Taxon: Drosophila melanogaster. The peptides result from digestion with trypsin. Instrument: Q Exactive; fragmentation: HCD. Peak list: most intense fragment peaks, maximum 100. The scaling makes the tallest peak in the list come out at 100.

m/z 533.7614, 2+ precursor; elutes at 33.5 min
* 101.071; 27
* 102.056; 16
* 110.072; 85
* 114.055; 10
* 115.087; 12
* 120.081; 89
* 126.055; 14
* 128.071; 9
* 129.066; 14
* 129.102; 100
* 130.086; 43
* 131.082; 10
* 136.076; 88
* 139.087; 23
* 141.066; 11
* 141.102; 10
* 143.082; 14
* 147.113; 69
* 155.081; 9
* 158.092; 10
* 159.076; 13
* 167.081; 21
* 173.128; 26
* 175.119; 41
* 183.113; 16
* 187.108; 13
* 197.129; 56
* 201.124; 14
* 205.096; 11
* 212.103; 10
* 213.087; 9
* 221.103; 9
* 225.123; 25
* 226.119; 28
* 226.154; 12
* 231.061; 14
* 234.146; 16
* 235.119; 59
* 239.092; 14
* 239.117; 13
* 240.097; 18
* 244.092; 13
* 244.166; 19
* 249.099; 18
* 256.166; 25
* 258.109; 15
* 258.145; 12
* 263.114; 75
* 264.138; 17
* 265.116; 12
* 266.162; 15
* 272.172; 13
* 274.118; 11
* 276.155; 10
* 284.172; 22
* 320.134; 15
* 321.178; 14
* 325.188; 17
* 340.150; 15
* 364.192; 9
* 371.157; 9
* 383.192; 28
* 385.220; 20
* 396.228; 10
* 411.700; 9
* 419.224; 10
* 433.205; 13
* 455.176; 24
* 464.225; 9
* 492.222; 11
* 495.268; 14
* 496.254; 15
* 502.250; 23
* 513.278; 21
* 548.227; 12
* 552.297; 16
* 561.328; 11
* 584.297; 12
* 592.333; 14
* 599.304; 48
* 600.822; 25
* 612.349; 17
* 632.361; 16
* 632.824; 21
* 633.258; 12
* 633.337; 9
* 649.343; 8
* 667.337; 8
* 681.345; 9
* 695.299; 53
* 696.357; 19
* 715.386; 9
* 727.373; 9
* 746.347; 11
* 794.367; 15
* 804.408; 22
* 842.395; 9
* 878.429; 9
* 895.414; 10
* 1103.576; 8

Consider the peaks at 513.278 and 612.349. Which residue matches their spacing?
The distance between the peaks is 99.071, which fits the residue mass of valine (V), 99.068.

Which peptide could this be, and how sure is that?
1. [Gln->pyro-Glu]-QLDDVQTHK - 0.99

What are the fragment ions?
129.102 [y1-H2O] | 110.072 [immonium H] | 147.113 [y1] | 197.129 [a2] | 130.086 [y1-NH3] | 101.071 [immonium Q] | 225.123 [b2] | 455.176 [b4] | 284.172 [y2] | 513.278 [y4] | 385.220 [y3] | 612.349 [y5] | 266.162 [y2-H2O] | 496.254 [y4-NH3] | 340.150 [b3] | 495.268 [y4-H2O] | 842.395 [y7] | 364.192 [y6^2] | 727.373 [y6]

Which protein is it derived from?
Eukaryotic translation initiation factor 5 (eIF5, Q9VXK6), residues 276 to 284.

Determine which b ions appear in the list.
b2, b3 and b4.

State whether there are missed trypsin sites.
No missed sites.

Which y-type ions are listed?
y1, y2, y3, y4, y5, y6 and y7.